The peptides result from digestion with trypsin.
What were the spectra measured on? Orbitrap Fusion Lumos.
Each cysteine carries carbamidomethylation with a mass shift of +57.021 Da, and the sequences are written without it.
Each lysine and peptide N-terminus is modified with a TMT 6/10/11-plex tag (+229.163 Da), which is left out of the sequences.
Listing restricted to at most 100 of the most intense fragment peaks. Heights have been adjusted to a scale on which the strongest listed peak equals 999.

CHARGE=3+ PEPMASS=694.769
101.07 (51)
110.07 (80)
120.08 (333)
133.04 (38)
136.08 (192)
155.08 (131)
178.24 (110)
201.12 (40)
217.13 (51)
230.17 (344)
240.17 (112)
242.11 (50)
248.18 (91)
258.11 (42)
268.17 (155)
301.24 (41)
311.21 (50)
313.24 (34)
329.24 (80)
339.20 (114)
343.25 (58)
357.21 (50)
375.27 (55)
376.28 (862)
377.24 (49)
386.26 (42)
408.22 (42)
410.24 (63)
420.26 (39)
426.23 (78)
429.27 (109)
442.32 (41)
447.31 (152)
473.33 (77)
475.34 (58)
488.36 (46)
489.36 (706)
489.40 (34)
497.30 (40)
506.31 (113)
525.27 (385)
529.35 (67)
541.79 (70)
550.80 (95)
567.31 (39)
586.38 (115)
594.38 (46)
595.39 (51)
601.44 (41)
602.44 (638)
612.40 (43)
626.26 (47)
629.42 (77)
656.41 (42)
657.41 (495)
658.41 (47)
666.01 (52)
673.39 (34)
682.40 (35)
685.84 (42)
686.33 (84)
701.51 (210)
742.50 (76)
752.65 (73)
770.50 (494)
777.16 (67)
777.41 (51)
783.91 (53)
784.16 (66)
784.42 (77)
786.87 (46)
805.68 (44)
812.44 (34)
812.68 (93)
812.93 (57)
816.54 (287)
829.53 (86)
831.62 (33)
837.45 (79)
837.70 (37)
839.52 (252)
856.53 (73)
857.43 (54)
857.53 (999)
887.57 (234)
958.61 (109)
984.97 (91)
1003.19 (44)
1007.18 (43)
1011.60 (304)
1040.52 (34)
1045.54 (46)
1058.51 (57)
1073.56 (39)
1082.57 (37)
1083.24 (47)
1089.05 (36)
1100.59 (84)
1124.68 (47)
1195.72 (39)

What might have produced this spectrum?
VLSGALSPGLAADVLLK
Conf.: 99%

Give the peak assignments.
y1 = 376.28; y2 = 489.36; y3 = 602.44; y4 = 701.51; y5 = 816.54; y6 = 887.57; y7 = 958.61; b1 = 329.24; b2 = 442.32; b3 = 529.35; b4 = 586.38; b5 = 657.41; b6 = 770.50; b7 = 857.53; b9 = 1011.60; b10 = 1124.68; b11 = 1195.72; b7-H2O = 839.52; a1 = 301.24; a5 = 629.42; a6 = 742.50; a7 = 829.53; int PG = 155.08; int LS = 201.12; int SPG = 242.11; int AAD = 258.11; int PGL = 268.17; int PGLA = 339.20; int PGLAA = 410.24; int PGLAAD = 525.27; tag ion = 230.17

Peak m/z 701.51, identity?
At m/z 701.51: y4, corresponding to the last 4 residues (VLLK), charge 1+.